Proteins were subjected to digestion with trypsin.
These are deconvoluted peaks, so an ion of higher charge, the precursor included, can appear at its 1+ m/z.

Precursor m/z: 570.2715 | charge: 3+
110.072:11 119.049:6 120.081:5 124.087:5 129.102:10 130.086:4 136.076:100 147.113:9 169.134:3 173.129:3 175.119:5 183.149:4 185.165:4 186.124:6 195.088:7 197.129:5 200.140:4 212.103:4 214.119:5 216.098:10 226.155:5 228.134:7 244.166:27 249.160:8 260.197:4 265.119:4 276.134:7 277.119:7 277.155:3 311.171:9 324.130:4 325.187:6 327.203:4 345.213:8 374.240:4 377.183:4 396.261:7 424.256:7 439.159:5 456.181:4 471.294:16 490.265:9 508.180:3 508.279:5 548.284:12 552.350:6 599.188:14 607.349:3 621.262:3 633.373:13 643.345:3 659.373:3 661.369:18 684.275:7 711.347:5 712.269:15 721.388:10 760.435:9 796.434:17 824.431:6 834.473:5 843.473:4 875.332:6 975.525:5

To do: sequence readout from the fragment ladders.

Precursor neutral mass is 1707.793 Da (m/z 570.2715, charge state 3+).

y series from the C-terminal end, starting value H2O + H+ (19.018):
y1 147.113: +128.095 = K
y2 244.166: +97.053 = P
y3 345.213: +101.047 = T
y4 508.279: +163.066 = Y
y5 607.349: +99.070 = V
y6 721.388: +114.039 = N
y7 834.473: +113.085 = L/I
From the final y ion to the full peptide (MH+): 874.33 = a gap, left open

b series | from N-terminus | start H+ (1.007):
b2 195.088: +194.081 = a mass that would fit G + H
b3 324.130: +129.042 = E
b4 439.159: +115.029 = D
b5 599.188: +160.029 = C(+57.02)
b6 712.269: +113.081 = L/I
b7 875.332: +163.063 = Y

Sequence with mass gaps: [194.081 Da]EDC[Carbamidomethyl]LYLNVYTPK. L = Leu or Ile.

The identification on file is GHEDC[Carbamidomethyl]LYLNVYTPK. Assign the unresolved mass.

194.081 = GH (calculated 194.080)
The whole peptide comes to 1707.793 Da, against 1707.793 measured.

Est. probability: 99%
What each peak is:
| m/z | ion |
|---|---|
| 147.11 | y1 |
| 244.17 | y2 |
| 345.21 | y3 |
| 508.28 | y4 |
| 607.35 | y5 |
| 721.39 | y6 |
| 834.47 | y7 |
| 195.09 | b2 |
| 324.13 | b3 |
| 439.16 | b4 |
| 599.19 | b5 |
| 712.27 | b6 |
| 875.33 | b7 |
| 129.10 | y1-H2O |
| 130.09 | y1-NH3 |
| 226.16 | y2-H2O |
| 327.20 | y3-H2O |
| 490.27 | y4-H2O |
| 684.28 | a6 |
| 186.12 | internal NV-CO |
| 200.14 | internal LN-CO |
| 214.12 | internal NV |
| 228.13 | internal LN |
| 249.16 | internal LY-CO |
| 265.12 | internal YT |
| 277.16 | internal LY |
| 377.18 | internal NVY |
| 110.07 | imm(H) |
| 136.08 | imm(Y) |